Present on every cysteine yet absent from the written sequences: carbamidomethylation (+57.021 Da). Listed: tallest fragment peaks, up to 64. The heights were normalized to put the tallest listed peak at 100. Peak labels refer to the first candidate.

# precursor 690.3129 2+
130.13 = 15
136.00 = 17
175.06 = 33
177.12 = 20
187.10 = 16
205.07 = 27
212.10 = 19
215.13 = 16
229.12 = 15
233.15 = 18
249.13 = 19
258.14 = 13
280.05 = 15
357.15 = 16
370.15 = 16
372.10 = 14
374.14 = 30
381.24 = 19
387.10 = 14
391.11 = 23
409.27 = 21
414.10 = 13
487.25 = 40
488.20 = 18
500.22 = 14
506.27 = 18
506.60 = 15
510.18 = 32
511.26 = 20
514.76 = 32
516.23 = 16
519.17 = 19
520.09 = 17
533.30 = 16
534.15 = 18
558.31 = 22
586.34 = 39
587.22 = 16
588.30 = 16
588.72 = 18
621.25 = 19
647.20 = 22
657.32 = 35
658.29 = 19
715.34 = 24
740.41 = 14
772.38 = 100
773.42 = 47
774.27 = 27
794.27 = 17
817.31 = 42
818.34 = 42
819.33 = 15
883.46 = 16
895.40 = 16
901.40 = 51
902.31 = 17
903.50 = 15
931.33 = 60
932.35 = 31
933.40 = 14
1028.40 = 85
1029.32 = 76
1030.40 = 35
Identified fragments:
- 175.06: y1 +R
- 510.18: y4 +TSF
- 657.32: y5 +F
- 817.31: y6 +C
- 931.33: y7 +N
- 1028.40: y8 +P
- 514.76: y8++
- 205.07: b2 +GF
- 391.11: y3-H2O
- 187.10: b2-H2O
- 177.12: a2
- 409.27: y3 or y6++
- 658.29: y5 iso1
- 932.35: y7 iso1
Possible identities: {"GFFPNCFTSFR": 0.99}
Formula: C65H86N16O16S; Theoretical neutral mass: 1378.6128 Da; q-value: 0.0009; Species: Trichodesmium erythraeum; Measured neutral mass: 1378.611 Da; Order not shown by the fragments: G1-F2, T8-F10

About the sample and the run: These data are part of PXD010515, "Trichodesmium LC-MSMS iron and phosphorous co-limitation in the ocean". Species: Trichodesmium erythraeum IMS101. The sample: strain: IMS101. Enzymatic digestion was performed using trypsin. Analysis was carried out on Orbitrap Fusion. Fragment masses are of low resolution, good to about 0.5 m/z.